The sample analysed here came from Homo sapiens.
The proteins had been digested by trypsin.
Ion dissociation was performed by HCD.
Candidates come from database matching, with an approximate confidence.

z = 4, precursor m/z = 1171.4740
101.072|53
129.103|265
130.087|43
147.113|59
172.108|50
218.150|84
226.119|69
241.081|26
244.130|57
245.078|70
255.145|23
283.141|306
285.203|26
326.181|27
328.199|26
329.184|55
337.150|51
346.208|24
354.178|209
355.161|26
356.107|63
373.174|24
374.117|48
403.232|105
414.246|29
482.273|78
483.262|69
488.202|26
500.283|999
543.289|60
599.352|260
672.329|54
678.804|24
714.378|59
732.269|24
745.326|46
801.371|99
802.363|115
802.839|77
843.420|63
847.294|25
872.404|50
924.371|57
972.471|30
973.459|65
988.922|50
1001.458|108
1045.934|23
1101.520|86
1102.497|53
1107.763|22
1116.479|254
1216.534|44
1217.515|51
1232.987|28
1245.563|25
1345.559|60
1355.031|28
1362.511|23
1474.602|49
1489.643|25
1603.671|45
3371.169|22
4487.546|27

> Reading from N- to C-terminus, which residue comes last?
Lysine, written K.

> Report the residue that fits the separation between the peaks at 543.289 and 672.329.
The gap is 129.040, which matches glutamate (E), residue mass 129.043.

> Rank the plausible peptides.
1. RKEEEEAEDKEDDEDKDEDEEDEEDKEEDEEEDVPGQAK	secure, 99%

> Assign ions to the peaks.
y1 +K = 147.11 | y2 +A = 218.15 | y3 +Q = 346.21 | y4 +G = 403.23 | y5 +P = 500.28 | y6 +V = 599.35 | y7 +D = 714.38 | y8 +E = 843.42 | y9 +E = 972.47 | y11 +DE = 1216.53 | y12 +E = 1345.56 | y13 +E = 1474.60 | b2 +RK = 285.20 | b3 +E = 414.25 | b4 +E = 543.29 | b5 +E = 672.33 | b6 +E = 801.37 | b7 +A = 872.40 | b8 +E = 1001.46 | b9 +D = 1116.48 | b13 = 1603.67 | b15 2+ +ED = 924.37 | b17 2+ +KD = 1045.93 | y1-H2O = 129.10 | y1-NH3 = 130.09 | y3-H2O = 328.20 | y3-NH3 = 329.18 | y5-NH3 = 483.26 | b11-NH3 2+ = 678.80 | a8 = 973.46 | internal DK = 244.13 | internal ED = 245.08 | internal PGQ = 283.14 | internal PGQA = 354.18 | internal EDK-H2O = 355.16 | internal EDE-H2O = 356.11 | internal EDK = 373.17 | internal EDE = 374.12 | internal DKED = 488.20 | Imm-Q = 101.07

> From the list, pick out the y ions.
y1, y2, y3, y4, y5, y6, y7, y8, y9, y11, y12 and y13.